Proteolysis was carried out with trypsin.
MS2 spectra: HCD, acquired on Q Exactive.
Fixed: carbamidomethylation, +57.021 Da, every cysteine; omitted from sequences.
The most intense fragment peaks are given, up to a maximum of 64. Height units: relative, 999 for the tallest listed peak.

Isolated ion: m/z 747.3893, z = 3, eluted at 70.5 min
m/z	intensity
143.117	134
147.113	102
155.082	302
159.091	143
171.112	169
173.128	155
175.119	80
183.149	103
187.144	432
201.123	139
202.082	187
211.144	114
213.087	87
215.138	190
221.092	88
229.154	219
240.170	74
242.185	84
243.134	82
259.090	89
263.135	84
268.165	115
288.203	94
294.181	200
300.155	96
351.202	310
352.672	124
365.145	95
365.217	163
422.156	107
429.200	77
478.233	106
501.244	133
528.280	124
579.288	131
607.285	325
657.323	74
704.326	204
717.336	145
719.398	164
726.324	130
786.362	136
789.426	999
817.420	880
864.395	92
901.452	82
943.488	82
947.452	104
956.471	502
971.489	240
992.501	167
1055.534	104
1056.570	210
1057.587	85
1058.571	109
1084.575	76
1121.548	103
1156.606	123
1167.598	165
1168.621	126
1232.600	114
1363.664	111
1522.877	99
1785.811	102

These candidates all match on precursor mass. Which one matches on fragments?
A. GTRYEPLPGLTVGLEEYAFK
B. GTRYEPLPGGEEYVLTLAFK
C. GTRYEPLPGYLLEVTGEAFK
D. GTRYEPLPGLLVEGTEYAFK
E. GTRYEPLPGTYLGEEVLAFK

Option A. Series b and y, matched ions: 16 for A, 10 for B, 9 for C, 13 for D and 10 for E.

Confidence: 99%
Peak labels: 147.113 = y1 | 268.165 = int LPG | 294.181 = y2 | 300.155 = int GLE | 352.672 = b6^2 | 365.217 = y3 | 422.156 = int EEY | 429.200 = int GLEE | 478.233 = b4 | 528.280 = y4 | 579.288 = a5 | 607.285 = b5 | 657.323 = y5 | 704.326 = b6 | 719.398 = b14-NH3^2 | 786.362 = y6 | 789.426 = a7 | 817.420 = b7 | 956.471 = y8 | 971.489 = b9 | 1055.534 = y9 | 1084.575 = b10 | 1156.606 = y10 | 1167.598 = b11-H2O